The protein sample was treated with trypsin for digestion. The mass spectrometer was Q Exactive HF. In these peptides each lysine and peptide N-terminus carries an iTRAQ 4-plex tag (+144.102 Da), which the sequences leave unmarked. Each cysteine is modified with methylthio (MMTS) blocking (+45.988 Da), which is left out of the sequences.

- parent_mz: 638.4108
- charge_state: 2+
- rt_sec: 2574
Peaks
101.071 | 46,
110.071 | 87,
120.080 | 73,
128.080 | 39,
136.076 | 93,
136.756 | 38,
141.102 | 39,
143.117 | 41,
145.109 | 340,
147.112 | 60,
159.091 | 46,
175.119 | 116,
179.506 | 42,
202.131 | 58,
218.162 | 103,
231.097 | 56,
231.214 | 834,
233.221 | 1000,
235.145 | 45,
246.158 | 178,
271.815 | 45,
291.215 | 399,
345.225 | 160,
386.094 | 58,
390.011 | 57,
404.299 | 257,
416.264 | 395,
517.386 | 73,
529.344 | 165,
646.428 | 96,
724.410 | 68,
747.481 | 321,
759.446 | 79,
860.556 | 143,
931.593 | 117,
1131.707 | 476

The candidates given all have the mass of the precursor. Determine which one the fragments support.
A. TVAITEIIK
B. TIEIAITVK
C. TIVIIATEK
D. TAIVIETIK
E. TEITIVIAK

Selected: A, TVAITEIIK. How many b and y ions match? 12 for A, 2 for B, 2 for C, 5 for D and 2 for E.

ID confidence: 0.99
Explained peaks:
  145.109 intact tag
  218.162 a1
  246.158 b1
  291.215 y1
  345.225 b2
  404.299 y2
  416.264 b3
  517.386 y3
  529.344 b4
  646.428 y4
  747.481 y5
  759.446 b6
  860.556 y6
  931.593 y7